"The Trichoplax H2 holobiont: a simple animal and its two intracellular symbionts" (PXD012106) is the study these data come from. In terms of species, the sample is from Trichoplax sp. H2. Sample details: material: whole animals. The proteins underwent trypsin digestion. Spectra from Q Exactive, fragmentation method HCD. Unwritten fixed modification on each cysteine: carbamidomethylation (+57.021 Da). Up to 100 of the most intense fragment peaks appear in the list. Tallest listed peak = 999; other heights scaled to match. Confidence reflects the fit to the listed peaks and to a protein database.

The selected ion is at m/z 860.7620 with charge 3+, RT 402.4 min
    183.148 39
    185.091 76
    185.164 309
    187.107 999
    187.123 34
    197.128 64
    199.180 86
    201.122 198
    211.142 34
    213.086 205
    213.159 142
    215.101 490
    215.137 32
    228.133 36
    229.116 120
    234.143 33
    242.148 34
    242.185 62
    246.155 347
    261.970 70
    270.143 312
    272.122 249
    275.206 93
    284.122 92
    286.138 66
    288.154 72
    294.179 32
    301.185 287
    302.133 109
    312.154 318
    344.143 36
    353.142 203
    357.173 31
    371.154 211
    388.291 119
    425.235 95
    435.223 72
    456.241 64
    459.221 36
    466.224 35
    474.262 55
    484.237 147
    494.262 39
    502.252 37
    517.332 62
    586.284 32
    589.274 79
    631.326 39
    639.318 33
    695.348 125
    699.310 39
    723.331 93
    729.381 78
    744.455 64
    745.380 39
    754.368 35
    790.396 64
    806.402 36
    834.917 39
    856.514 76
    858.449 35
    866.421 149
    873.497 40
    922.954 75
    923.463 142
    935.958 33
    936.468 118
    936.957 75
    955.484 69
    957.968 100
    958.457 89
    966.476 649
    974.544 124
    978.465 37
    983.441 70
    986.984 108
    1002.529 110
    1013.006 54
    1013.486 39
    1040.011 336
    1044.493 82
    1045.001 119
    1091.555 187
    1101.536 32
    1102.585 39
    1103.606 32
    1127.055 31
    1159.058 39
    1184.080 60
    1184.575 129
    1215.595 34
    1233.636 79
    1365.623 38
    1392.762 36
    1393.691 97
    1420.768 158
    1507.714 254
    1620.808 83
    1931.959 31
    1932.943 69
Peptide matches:
1) DVSSLFPDVINCMQTENLELKK (0.99)
Modified residues: only the fixed ones | Chemical formula: C111H182N28O38S2 | Precursor error: +1.2 ppm | Backbone bonds with an ion: 14 of 21 | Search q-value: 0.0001 | Source protein: AP complex subunit beta (TRIADDRAFT_57237, B3RYW3) | Position in protein: 43-64 | Order not fixed by the main ion series: D1-V2, S4-L5, P7-V9, M13-Q14, N17-L18
Peaks accounted for: 187.107 a2; 215.101 b2; 270.143 internal-SSL-H2O; 275.206 y2; 284.122 b3-H2O; 288.154 internal-SSL; 302.133 b3; 312.154 internal-PDV; 357.173 internal-ENL; 371.154 b4-H2O; 388.291 y3; 425.235 internal-PDVI; 435.223 internal-SSLF; 459.221 internal-FPDV; 484.237 b5-H2O; 502.252 b5; 517.332 y4; 699.310 internal-PDVINC; 744.455 y6; 754.368 y12^2; 873.497 y7; 957.968 y16-NH3^2; 966.476 y16^2; 974.544 y8; 1040.011 y17^2; 1233.636 y10; 1393.691 y11; 1507.714 y12; 1620.808 y13; 1931.959 y16